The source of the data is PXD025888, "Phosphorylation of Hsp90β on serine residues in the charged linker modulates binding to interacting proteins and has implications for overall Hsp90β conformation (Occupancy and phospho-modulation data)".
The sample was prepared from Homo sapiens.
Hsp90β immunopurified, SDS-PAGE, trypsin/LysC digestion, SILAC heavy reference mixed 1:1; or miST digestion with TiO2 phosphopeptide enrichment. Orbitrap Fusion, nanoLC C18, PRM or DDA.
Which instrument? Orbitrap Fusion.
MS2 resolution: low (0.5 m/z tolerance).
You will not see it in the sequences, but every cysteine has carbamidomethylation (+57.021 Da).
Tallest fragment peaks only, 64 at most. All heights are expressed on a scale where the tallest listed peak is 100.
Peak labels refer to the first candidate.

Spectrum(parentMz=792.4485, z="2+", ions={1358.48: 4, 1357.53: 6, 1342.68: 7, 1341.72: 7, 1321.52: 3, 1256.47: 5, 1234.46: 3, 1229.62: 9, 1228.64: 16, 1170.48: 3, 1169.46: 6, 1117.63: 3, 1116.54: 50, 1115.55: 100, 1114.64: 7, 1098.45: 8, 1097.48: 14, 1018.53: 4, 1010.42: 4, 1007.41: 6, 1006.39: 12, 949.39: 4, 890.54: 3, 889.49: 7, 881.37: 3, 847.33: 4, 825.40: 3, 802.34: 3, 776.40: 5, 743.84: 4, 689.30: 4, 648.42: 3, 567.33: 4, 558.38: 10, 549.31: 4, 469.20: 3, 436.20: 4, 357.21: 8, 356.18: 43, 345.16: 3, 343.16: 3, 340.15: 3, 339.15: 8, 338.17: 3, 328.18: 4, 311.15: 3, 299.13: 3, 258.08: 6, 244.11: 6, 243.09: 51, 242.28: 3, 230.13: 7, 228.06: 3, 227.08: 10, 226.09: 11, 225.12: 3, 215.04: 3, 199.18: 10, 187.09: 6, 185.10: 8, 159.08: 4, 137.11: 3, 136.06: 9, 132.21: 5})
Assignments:
y1 +R(+10.01)	185.10
y2 +N	299.13
y3 +H	436.20
y5 +VI	648.42
y6 +Q	776.40
y7 +L	889.49
y9 +PE	1115.55
y9^2	558.38
y10 +L	1228.64
y11 +L	1341.72
b2 +NQ	243.09
b3 +L	356.18
b4 +L	469.20
b2-H2O	225.12
b2-NH3	226.09
b3-H2O	338.17
b3-NH3	339.15
a2	215.04
a3	328.18
b3 isotope	357.21
y7 isotope	890.54
y9 isotope	1116.54
y10 isotope	1229.62
y11 isotope	1342.68
Matches:
- NQLLPELQVIHNR(+10.01)	confident
Mods: a heavy SILAC label on R13 | Chemical formula: C63[13C]6H116N18[15N]4O20 | Precursor error: +0.3 ppm | Share of listed intensity explained: 64% | Bond coverage: 9 of 12 | Protein match: Importin-11 (IPO11, Q9UI26) | Residues: 476-488 | Protein's organism: Homo sapiens | Neutral mass: 1582.882 Da | Order not shown by the fragments: N1-Q2, P5-E6, V9-I10